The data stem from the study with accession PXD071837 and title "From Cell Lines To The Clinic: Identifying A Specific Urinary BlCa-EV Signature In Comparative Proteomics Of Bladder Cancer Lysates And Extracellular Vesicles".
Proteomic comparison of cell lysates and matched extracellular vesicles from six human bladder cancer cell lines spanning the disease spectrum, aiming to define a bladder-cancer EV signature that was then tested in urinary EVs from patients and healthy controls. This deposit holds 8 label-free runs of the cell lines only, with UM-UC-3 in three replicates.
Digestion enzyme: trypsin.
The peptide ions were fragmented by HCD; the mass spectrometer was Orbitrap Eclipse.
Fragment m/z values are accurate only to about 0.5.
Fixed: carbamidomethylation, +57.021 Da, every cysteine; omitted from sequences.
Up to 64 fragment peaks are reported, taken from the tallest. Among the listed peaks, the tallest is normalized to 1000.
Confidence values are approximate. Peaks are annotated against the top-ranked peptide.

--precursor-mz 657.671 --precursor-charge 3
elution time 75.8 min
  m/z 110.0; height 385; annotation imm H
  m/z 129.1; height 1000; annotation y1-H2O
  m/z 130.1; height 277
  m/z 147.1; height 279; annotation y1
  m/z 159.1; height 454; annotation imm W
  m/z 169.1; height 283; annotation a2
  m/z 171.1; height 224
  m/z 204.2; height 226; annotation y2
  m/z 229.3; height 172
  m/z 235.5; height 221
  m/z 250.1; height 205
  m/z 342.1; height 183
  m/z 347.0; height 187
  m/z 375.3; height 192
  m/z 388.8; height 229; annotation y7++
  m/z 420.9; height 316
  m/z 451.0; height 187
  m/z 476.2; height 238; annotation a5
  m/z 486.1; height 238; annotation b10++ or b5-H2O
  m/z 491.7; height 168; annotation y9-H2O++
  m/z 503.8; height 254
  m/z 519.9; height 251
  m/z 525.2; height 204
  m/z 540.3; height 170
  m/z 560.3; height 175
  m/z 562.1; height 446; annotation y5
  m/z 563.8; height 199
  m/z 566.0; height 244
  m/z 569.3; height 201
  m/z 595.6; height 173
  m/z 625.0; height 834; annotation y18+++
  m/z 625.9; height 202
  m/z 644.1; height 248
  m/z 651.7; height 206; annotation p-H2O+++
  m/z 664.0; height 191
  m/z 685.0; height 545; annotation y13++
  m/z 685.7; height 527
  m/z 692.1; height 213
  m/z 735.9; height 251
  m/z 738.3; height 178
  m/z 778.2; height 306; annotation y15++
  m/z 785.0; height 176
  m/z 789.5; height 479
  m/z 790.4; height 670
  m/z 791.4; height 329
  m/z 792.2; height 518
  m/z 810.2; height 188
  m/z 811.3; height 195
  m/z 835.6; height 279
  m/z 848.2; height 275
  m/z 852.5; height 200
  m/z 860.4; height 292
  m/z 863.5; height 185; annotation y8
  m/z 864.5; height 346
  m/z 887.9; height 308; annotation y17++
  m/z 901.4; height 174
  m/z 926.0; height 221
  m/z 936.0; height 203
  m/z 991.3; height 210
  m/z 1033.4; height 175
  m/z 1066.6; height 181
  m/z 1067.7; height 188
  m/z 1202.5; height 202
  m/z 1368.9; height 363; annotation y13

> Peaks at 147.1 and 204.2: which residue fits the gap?
It works out to 57.1, which fits glycine (G) (residue mass 57.0).

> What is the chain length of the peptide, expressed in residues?
It has 19 residues.

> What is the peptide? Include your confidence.
VPGYSVPAAEHSTITAWGK
Chance of being right: 0.99
Other contenders: none close

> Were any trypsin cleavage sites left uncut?
No missed cleavages.

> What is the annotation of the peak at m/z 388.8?
For m/z 388.8, the assignment is y7++: the last 7 residues (TITAWGK), charge 2+.